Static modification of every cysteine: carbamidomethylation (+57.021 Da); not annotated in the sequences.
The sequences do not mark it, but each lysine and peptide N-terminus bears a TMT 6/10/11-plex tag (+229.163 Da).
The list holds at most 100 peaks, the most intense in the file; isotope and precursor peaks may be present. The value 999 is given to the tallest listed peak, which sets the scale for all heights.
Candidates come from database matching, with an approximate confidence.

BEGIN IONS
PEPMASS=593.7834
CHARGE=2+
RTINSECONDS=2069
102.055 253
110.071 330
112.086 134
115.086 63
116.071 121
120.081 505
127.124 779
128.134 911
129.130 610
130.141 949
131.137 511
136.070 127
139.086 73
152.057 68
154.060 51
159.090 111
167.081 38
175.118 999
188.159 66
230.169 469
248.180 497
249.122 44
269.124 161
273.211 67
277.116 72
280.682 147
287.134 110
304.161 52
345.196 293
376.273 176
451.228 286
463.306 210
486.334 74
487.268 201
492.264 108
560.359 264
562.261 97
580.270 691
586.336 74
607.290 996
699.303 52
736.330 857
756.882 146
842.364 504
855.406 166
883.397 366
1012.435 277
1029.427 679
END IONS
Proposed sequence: DFDEFER 0.99
Chemical formula: C50[13C]4H76N11[15N]O18 | Monoisotopic mass: 1185.5505 Da | Protein: Splicing factor U2AF 65 kDa subunit (U2AF2, P26368) | Species: Homo sapiens | Measured neutral mass: 1185.552 Da | Order taken from the database: none
Matched peaks: 175.118 is y1, 607.290 is b3, 130.141 is tag reporter, 128.134 is tag reporter, 736.330 is b4, 127.124 is tag reporter, 580.270 is y4, 129.130 is tag reporter, 131.137 is tag reporter, 120.081 is F immonium, 842.364 is y6, 230.169 is intact tag, 883.397 is b5, 345.196 is b1, 451.228 is y3, 1012.435 is b6, 102.055 is E immonium, 855.406 is a5, 112.086 is R-17 immonium, 287.134 is y2-17, 492.264 is b2, 562.261 is y4-18, 277.116 is int. EF, 304.161 is y2, 249.122 is int. EF-28

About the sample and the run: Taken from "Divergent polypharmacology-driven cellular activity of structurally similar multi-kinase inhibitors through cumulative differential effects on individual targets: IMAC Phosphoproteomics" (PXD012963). Sample species: Homo sapiens. Recorded for this sample: strain: NCI-H1155; material: cells; health: lung cancer cell line; dose: 1 µM; time: 3 h; extract: IMAC phosphopeptide enrichment; tmt channels: DMSO vehicle, foretinib, cabozantinib (duplicates each). Protease used: trypsin. Measurements were performed with Q Exactive as the instrument.